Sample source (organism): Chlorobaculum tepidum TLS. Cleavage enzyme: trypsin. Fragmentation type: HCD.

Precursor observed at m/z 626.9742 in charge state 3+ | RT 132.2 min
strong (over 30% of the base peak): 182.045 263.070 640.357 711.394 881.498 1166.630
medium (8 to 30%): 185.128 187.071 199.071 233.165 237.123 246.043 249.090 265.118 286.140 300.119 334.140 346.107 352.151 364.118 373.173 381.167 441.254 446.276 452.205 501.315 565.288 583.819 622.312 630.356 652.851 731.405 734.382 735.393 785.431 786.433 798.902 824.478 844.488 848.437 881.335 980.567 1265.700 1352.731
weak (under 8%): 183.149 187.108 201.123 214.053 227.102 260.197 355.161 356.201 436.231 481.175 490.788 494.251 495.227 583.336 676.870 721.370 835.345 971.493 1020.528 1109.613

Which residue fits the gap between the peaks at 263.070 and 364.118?
The step is 101.048; threonine (T) has residue mass 101.048 and matches it.

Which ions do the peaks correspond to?
260.197 y2 +LK, 446.276 y3 +W, 583.336 y4 +H, 640.357 y5 +G, 711.394 y6 +A, 356.201 y6^2+, 824.478 y7 +L, 881.498 y8 +G, 441.254 y8^2+, 980.567 y9 +V, 490.788 y9^2+, 1109.613 y10 +E, 1166.630 y11 +G, 583.819 y11^2+, 1265.700 y12 +V, 1352.731 y13 +S, 676.870 y13^2+, 263.070 b2 +DM(ox), 364.118 b3 +T, 199.071 b2-CH4SO, 300.119 b3-CH4SO, 346.107 b3-H2O, 835.345 b8-CH4SO, 881.335 b8-H2O, 185.128 int. LA, 187.071 int. GE, 187.108 int. SV, 237.123 int. TY-CO, 249.090 int. M(ox)T, 265.118 int. TY, 286.140 int. VGE, 334.140 int. TYS-H2O, 352.151 int. TYS, 373.173 int. SVGE, 381.167 int. GHW, 452.205 int. AGHW, 494.251 int. GHWL

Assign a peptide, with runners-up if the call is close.
#1 DM(ox)TYSVGEVGLAGHWLK | 99%

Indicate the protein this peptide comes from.
Sulfide-quinone reductase, putative (CT0117, Q8KG51), residues 447 to 463.

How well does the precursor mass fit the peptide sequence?
Error in ppm: +1.4 (calculated m/z 626.9733).

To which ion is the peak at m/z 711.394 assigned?
mz=711.394; ion=y6; description=the last 6 residues (AGHWLK), charge 1+

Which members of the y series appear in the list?
y2, y3, y4, y5, y6, y7, y8, y9, y10, y11, y12 and y13.